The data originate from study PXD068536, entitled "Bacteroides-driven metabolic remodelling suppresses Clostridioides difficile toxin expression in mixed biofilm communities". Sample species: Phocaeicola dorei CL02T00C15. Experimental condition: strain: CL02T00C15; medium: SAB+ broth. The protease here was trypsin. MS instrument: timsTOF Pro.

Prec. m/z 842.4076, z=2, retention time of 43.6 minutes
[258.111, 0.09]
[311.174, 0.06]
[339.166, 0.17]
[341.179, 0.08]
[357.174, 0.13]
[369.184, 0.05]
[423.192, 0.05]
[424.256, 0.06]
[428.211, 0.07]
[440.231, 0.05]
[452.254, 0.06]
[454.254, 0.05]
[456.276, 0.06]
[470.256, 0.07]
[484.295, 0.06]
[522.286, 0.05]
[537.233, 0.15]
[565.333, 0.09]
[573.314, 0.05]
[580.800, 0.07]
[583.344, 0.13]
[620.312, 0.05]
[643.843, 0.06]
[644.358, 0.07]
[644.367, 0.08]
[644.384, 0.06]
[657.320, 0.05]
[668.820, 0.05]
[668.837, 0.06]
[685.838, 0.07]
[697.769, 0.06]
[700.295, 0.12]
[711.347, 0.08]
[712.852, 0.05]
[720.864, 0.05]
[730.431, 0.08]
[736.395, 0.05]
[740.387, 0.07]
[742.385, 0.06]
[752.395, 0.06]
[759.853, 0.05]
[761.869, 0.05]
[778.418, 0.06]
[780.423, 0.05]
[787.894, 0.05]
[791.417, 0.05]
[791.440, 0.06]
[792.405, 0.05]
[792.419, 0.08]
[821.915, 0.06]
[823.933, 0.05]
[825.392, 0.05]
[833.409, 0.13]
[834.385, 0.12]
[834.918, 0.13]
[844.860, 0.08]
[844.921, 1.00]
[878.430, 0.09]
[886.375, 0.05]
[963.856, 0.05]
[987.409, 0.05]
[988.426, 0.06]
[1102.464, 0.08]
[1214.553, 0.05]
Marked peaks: 258.111 -> b2, 339.166 -> b3-H2O, 357.174 -> b3, 423.192 -> y3, 452.254 -> b4-H2O, 470.256 -> b4, 537.233 -> y5, 565.333 -> b5-H2O, 583.344 -> b5, 700.295 -> y6, 780.423 -> b7-H2O, 833.409 -> p-H2O 2+, 886.375 -> y7, 987.409 -> y8, 1214.553 -> y10
Top hit: EQVILNTWYGGEM[Oxidation]K [near certain]
Modifications: oxidation on M13
Theoretical neutral mass: 1682.7974 Da
Mass error: +1.9 ppm
Share of listed intensity explained: 26%
Bonds covered: 9 of 13
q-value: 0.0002
Species: Phocaeicola dorei
Observed mass: 1682.801 Da
Residues the ladder does not order: E1-Q2, E12-K14